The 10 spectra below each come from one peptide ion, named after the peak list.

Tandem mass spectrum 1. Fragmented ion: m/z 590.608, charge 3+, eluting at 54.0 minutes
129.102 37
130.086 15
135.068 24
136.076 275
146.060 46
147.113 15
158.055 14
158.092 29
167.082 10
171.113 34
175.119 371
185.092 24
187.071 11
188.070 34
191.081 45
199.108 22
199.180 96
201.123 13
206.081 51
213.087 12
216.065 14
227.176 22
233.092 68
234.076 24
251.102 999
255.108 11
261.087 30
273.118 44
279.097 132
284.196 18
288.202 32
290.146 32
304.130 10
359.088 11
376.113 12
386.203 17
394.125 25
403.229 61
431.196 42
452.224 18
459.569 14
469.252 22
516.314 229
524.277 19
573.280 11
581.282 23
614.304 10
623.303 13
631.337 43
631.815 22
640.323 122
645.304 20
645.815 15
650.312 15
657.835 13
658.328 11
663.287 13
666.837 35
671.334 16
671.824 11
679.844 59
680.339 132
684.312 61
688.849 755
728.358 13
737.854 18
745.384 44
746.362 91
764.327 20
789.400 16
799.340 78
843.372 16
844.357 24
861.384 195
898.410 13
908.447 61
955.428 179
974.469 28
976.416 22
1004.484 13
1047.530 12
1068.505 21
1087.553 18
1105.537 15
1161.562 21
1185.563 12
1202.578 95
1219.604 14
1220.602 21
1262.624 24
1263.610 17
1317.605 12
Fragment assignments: 175.119 [y1 +R], 290.146 [y2 +D], 403.229 [y3 +L], 516.314 [y4 +L], 631.337 [y5 +D], 745.384 [y6 +N], 908.447 [y7 +Y], 640.323 [y10^2 +TNR], 688.849 [y11^2 +P], 459.569 [y11^3], 746.362 [y12^2 +D], 279.097 [b2 +DY], 394.125 [b3 +D], 158.092 [y1-NH3], 273.118 [y2-NH3], 386.203 [y3-NH3], 728.358 [y6-NH3], 1047.530 [y8-NH3], 1161.562 [y9-NH3], 581.282 [y9-NH3^2], 631.815 [y10-NH3^2], 679.844 [y11-H2O^2], 680.339 [y11-NH3^2], 737.854 [y12-NH3^2], 261.087 [b2-H2O], 376.113 [b3-H2O], 844.357 [b7-H2O], 251.102 [a2], 171.113 [int. PT-CO], 185.092 [int. DP-CO], 199.108 [int. PT], 199.180 [int. LL-CO], 213.087 [int. DP], 227.176 [int. LL], 469.252 [int. PTNR], 136.076 [Y immonium]
Plausible peptides:
1. DYDPTNRYNDLLDR (confident)
Chemical formula: C75H112N22O28
Explained intensity: 70%
Order not shown by the fragments: D1-Y2, T5-R7

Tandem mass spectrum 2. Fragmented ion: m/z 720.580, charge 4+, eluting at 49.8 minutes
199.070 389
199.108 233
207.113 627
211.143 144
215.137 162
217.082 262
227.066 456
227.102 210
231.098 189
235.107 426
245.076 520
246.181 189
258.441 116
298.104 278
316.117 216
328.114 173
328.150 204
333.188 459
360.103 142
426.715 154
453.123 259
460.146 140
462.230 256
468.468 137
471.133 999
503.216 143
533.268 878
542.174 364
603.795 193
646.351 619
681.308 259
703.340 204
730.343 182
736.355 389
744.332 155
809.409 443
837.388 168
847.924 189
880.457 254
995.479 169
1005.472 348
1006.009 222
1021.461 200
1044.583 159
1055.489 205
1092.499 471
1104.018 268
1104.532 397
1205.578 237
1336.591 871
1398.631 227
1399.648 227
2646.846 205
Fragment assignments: 333.188 [y3 +TGR], 462.230 [y4 +E], 533.268 [y5 +A], 646.351 [y6 +L], 809.409 [y7 +Y], 880.457 [y8 +A], 995.479 [y9 +D], 1336.591 [y12 +PED], 1055.489 [y19^2], 1104.018 [y20^2 +P], 736.355 [y20^3], 245.076 [b2 +ED], 1092.499 [y10-H2O], 227.066 [b2-H2O], 471.133 [b4-H2O], 542.174 [b5-H2O], 217.082 [a2], 199.108 [int. PT], 207.113 [int. AY-CO], 211.143 [int. LP], 227.102 [int. PE], 231.098 [int. TE], 235.107 [int. AY], 328.150 [int. PTE], 360.103 [int. DED]
Plausible peptides:
1. EDEDALPTEADKTKPEDDAYLAETGR (probable)
Chemical formula: C120H187N31O51
Explained intensity: 63%
Order not shown by the fragments: E1-D2, E3-L6, T8-K14, P15-D17, T24-R26

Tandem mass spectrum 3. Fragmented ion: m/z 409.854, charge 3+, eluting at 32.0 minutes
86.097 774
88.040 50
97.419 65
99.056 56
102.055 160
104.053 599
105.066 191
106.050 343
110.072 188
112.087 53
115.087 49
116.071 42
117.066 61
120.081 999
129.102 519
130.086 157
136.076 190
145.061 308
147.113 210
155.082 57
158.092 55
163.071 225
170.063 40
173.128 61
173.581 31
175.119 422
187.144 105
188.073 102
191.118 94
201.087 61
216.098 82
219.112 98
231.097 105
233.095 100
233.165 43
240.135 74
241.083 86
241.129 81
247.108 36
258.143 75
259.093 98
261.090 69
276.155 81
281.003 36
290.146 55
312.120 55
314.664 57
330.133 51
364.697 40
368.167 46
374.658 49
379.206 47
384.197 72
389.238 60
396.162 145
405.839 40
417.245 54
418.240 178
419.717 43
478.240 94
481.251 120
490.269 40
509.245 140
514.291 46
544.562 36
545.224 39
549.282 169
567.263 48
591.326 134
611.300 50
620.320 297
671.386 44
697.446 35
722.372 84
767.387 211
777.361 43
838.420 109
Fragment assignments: 175.119 [y1 +R], 290.146 [y2 +D], 418.240 [y3 +K], 549.282 [y4 +M], 620.320 [y5 +A], 767.387 [y6 +F], 384.197 [y6^2], 838.420 [y7 +A], 419.717 [y7^2], 261.090 [b2 +ME], 158.092 [y1-NH3], 233.095 [a2], 88.040 [D immonium], 102.055 [E immonium], 104.053 [M immonium], 112.087 [R-NH3 immonium], 120.081 [F immonium]
Plausible peptides:
1. MEEAFAMKDR (confident)
Chemical formula: C51H82N14O17S2
Explained intensity: 36%
Order not shown by the fragments: M1-E2

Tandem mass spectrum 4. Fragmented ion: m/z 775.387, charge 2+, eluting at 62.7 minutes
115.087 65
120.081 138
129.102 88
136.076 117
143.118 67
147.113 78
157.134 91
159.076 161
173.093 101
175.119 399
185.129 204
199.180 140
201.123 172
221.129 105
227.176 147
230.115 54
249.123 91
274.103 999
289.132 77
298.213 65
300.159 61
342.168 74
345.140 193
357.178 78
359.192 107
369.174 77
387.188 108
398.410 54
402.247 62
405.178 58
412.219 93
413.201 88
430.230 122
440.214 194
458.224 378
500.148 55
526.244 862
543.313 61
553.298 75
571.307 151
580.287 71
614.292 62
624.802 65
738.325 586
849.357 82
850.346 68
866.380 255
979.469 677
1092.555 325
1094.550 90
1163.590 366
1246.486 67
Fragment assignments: 175.119 [y1 +R], 526.244 [y4 +GYM], 738.325 [y6 +PD], 866.380 [y7 +Q], 979.469 [y8 +I], 1092.555 [y9 +I], 1163.590 [y10 +A], 159.076 [b2 +TG], 274.103 [b3 +D], 387.188 [b4 +I], 458.224 [b5 +A], 571.307 [b6 +I], 289.132 [y2-NH3], 849.357 [y7-NH3], 369.174 [b4-H2O], 440.214 [b5-H2O], 553.298 [b6-H2O], 359.192 [a4], 430.230 [a5], 543.313 [a6], 157.134 [int. IA-CO], 185.129 [int. IA], 199.180 [int. II-CO], 227.176 [int. II], 298.213 [int. IAI], 357.178 [int. GDIA], 136.076 [Y immonium]
Plausible peptides:
1. TGDIAIIQPDGYMR (confident)
Chemical formula: C67H108N18O22S
Explained intensity: 77%
Order not shown by the fragments: T1-G2, P9-D10, G11-M13

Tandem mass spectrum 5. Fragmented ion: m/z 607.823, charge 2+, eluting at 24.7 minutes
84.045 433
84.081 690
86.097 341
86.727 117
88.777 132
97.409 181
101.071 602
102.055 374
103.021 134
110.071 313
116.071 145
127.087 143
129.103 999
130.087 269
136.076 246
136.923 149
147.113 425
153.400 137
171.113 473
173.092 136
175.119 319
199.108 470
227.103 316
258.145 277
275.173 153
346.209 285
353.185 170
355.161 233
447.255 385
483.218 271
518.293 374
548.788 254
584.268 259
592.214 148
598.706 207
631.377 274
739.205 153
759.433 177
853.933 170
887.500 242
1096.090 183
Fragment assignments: 147.113 [y1 +K], 275.173 [y2 +Q], 346.209 [y3 +A], 447.255 [y4 +T], 518.293 [y5 +A], 631.377 [y6 +I], 759.433 [y7 +Q], 199.108 [b2 +TP], 584.268 [b5 +QEQ], 129.103 [y1-H2O], 130.087 [y1-NH3], 258.145 [y2-NH3], 548.788 [y10-NH3^2], 171.113 [a2], 355.161 [int. PQE], 483.218 [int. PQEQ], 84.045 [E-H2O immonium], 84.081 [K-NH3 immonium], 86.097 [L/I immonium], 101.071 [Q immonium], 102.055 [E immonium]
Plausible peptides:
1. TPQEQIATAQK (confident)
Chemical formula: C51H87N15O19
Explained intensity: 68%
Order not shown by the fragments: T1-P2, Q3-E4

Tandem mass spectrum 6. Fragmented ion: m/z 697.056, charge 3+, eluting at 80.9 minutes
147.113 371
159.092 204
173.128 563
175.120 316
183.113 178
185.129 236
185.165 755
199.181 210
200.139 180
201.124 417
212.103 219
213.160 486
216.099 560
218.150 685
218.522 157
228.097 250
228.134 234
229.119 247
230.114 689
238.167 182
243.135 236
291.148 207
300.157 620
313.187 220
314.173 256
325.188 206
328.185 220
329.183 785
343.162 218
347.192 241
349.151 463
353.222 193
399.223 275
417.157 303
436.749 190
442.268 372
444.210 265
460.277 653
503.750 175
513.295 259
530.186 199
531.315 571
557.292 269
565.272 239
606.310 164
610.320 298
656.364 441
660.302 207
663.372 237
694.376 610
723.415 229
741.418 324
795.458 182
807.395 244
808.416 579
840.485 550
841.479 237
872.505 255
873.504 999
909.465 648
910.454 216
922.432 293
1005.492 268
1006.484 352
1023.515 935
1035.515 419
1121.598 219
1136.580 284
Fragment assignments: 147.113 [y1 +K], 218.150 [y2 +A], 347.192 [y3 +E], 460.277 [y4 +L], 531.315 [y5 +A], 694.376 [y6 +Y], 808.416 [y7 +N], 909.465 [y8 +T], 1023.515 [y9 +N], 1136.580 [y10 +I], 213.160 [b2 +VL], 442.268 [b4 +TQ], 656.364 [b6 +VD], 840.485 [b8 +LA], 200.139 [y2-H2O], 201.124 [y2-NH3], 329.183 [y3-H2O], 513.295 [y5-H2O], 1005.492 [y9-H2O], 1006.484 [y9-NH3], 503.750 [y9-NH3^2], 185.165 [a2], 185.129 [int. LA], 212.103 [int. TQ-H2O], 216.099 [int. NT], 228.134 [int. QV], 229.119 [int. DL], 230.114 [int. TQ], 243.135 [int. LE], 300.157 [int. DLA], 314.173 [int. ALE], 328.185 [int. VDL], 343.162 [int. QVD], 349.151 [int. NYA], 399.223 [int. VDLA], 444.210 [int. TQVD]
Plausible peptides:
1. VLTQVDLALINTNYALEAK (confident)
Chemical formula: C94H157N23O30
Explained intensity: 64%
Order not shown by the fragments: V1-L2, T3-Q4, V5-D6, L7-A8

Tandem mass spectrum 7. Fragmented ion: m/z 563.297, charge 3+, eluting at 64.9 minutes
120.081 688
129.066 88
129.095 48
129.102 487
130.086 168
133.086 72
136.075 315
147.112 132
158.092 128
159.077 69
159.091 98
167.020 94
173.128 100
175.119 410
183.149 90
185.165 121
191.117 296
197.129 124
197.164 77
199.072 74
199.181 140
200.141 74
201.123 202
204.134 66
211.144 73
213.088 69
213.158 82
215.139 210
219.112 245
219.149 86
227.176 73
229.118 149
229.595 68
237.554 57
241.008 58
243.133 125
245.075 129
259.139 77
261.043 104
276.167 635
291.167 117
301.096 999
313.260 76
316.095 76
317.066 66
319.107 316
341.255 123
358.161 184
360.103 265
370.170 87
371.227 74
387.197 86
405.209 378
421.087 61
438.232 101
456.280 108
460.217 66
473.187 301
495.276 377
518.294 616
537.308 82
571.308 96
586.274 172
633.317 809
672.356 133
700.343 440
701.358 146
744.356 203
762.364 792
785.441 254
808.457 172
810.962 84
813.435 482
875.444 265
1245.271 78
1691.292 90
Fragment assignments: 175.119 [y1 +R], 276.167 [y2 +T], 405.209 [y3 +E], 518.294 [y4 +I], 633.317 [y5 +D], 762.364 [y6 +E], 875.444 [y7 +L], 438.232 [y7^2], 341.255 [b3 +KVI], 456.280 [b4 +D], 571.308 [b5 +D], 700.343 [b6 +E], 813.435 [b7 +L], 158.092 [y1-NH3], 259.139 [y2-NH3], 387.197 [y3-H2O], 744.356 [y6-H2O], 211.144 [b2-NH3], 313.260 [a3], 672.356 [a6], 785.441 [a7], 358.161 [int. DEL], 360.103 [int. DDE], 473.187 [int. IDDE]
Plausible peptides:
1. KVIDDELLEDIETR (confident)
Chemical formula: C72H122N18O28
Explained intensity: 46%
Order not shown by the fragments: K1-I3

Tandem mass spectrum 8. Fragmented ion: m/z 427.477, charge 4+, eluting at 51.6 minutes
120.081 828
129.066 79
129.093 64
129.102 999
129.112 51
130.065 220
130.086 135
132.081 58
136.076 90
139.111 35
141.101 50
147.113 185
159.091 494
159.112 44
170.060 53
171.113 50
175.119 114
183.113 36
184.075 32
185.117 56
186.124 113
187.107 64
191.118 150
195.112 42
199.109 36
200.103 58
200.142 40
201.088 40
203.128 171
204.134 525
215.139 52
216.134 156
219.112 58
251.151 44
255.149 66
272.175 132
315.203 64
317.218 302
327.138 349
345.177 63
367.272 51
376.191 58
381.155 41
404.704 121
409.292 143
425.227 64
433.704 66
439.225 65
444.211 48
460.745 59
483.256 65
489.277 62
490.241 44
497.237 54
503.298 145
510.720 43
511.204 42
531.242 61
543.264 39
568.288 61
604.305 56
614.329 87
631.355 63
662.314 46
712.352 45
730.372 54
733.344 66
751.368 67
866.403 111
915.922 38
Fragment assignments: 147.113 [y1 +K], 204.134 [y2 +G], 317.218 [y3 +L], 159.112 [y3^2], 503.298 [y4 +W], 631.355 [y5 +Q], 216.134 [b2 +SK], 345.177 [b3 +E], 531.242 [b5 +DA], 730.372 [b7 +KA], 439.225 [b8^2 +F], 129.102 [y1-H2O], 130.086 [y1-NH3], 186.124 [y2-H2O], 187.107 [y2-NH3], 614.329 [y5-NH3], 199.109 [b2-NH3], 171.113 [int. LG], 191.118 [int. AF-CO], 200.103 [int. AQ], 219.112 [int. AF], 444.211 [int. KEDA], 120.081 [F immonium], 159.091 [W immonium]
Plausible peptides:
1. SKEDAKAFAQQWLGK (confident)
Chemical formula: C77H119N21O23
Explained intensity: 59%
Order not shown by the fragments: S1-K2, D4-A5, K6-A7, A9-Q10

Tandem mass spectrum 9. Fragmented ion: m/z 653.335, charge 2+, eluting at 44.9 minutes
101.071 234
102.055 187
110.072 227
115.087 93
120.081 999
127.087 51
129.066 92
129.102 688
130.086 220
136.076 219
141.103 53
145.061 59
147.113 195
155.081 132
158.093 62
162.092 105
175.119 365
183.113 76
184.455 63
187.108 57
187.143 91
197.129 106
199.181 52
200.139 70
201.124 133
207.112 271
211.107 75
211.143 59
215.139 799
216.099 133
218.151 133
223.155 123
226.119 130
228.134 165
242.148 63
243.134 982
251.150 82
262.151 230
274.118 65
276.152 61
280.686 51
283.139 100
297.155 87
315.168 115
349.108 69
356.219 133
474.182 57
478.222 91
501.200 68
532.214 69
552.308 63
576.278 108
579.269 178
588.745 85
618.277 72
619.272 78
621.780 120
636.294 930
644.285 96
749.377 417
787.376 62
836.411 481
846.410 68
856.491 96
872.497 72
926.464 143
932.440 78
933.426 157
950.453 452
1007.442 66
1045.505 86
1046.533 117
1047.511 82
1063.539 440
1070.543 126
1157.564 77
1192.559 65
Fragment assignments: 175.119 [y1 +R], 262.151 [y2 +S], 478.222 [y4 +SE], 579.269 [y5 +T], 636.294 [y6 +G], 749.377 [y7 +L], 836.411 [y8 +S], 950.453 [y9 +N], 1063.539 [y10 +L], 243.134 [b2 +LE], 356.219 [b3 +L], 158.093 [y1-NH3], 618.277 [y6-H2O], 619.272 [y6-NH3], 932.440 [y9-H2O], 933.426 [y9-NH3], 215.139 [a2], 183.113 [int. SL-H2O], 200.139 [int. LN-CO], 201.124 [int. SL], 228.134 [int. LN], 297.155 [int. LNS-H2O], 315.168 [int. LNS], 102.055 [E immonium]
Plausible peptides:
1. LELNSLGTSESR (confident)
Chemical formula: C53H92N16O22
Explained intensity: 50%
Order not shown by the fragments: L1-E2, S9-E10

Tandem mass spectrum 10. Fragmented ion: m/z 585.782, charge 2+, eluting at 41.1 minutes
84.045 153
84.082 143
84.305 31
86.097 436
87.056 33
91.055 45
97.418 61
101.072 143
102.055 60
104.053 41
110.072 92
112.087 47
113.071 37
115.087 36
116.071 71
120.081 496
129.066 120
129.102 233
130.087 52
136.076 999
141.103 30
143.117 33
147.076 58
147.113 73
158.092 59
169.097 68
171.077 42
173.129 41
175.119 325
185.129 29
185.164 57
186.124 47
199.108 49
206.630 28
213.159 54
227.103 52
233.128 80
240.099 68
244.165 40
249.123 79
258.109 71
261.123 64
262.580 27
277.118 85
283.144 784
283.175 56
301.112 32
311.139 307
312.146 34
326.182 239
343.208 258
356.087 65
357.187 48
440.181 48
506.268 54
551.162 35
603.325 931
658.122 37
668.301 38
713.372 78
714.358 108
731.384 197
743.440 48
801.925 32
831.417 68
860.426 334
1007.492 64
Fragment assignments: 175.119 [y1 +R], 343.208 [y3 +PA], 506.268 [y4 +Y], 603.325 [y5 +P], 731.384 [y6 +Q], 860.426 [y7 +E], 1007.492 [y8 +F], 311.139 [b2 +YF], 440.181 [b3 +E], 158.092 [y1-NH3], 326.182 [y3-NH3], 714.358 [y6-NH3], 283.144 [a2], 141.103 [int. PA-CO], 169.097 [int. PA], 233.128 [int. PY-CO], 240.099 [int. EQ-H2O], 249.123 [int. FE-CO], 258.109 [int. EQ], 261.123 [int. PY], 277.118 [int. FE], 84.045 [E-H2O immonium], 101.072 [Q immonium], 102.055 [E immonium], 112.087 [R-NH3 immonium], 120.081 [F immonium], 136.076 [Y immonium]
Plausible peptides:
1. YFEQPYPAR (confident)
Chemical formula: C56H75N13O15
Explained intensity: 70%
Order not shown by the fragments: P7-A8

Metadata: Protease used: trypsin. Instrument: Q Exactive; fragmentation: HCD.